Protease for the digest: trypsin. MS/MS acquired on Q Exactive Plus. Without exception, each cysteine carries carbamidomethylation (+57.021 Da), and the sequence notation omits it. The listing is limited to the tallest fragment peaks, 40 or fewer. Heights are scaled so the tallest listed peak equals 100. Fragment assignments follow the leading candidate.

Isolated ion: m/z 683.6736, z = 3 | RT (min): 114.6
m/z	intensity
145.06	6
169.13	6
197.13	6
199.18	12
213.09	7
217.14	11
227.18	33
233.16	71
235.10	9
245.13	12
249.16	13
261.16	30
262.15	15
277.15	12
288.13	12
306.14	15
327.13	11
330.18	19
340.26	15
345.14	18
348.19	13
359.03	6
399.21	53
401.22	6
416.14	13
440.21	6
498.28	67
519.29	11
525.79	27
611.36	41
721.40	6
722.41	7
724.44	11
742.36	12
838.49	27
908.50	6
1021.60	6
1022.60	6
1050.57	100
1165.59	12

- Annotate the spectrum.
  internal SG 145.06 | internal LI-CO 199.18 | internal DP 213.09 | internal LI 227.18 | a2 233.16 | internal FS 235.10 | b2 261.16 | y2 262.15 | internal FSA-H2O 288.13 | internal FSA 306.14 | internal PDN 327.13 | b3-H2O 330.18 | b3 348.19 | y3 399.21 | b4-H2O 401.22 | internal PDNL 440.21 | y4 498.28 | y9²⁺ 525.79 | y5 611.36 | y6 724.44 | y14²⁺ 742.36 | y7 838.49 | y9 1050.57 | y10 1165.59

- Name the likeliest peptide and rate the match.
  LFSAFSGSSDPDNLIVHSR
Confidence in the match: 99%

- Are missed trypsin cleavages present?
  No, none.